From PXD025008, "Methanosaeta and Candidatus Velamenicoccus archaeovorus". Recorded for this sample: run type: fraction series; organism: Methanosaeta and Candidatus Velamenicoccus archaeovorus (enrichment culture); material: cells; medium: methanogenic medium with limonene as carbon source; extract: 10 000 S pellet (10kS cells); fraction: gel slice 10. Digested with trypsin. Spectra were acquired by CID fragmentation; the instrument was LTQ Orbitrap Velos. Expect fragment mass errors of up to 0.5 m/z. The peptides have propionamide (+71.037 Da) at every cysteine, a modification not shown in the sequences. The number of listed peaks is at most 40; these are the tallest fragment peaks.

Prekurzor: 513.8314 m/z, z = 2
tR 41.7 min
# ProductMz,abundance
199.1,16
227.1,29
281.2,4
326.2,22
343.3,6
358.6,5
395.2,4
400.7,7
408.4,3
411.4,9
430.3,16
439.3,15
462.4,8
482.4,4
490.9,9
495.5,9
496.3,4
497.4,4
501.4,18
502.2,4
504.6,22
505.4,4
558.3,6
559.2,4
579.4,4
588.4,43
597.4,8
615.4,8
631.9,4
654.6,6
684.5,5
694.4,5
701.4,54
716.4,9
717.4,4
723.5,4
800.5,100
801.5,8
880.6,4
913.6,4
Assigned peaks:
199.1,a2+
227.1,b2+
326.2,b3+ or y3-NH3+
343.3,y3+
400.7,y8++
411.4,a4+
430.3,y4+
439.3,b4+
501.4,y5+
504.6,p-H2O++
579.4,b6-H2O+
588.4,y6+
597.4,b6+
684.5,b7+
701.4,y7+
800.5,y8+
801.5,y8+ 13C
880.6,b9+
913.6,y9+
Proposed peptide: ILVLSASPVK (confident, 99%)
Mods: none
Formula: C48H87N11O13
Monoisotopic mass: 1025.6485 Da
Error: -0.2 ppm
Matched intensity: 78%
Bonds covered: 8 of 9
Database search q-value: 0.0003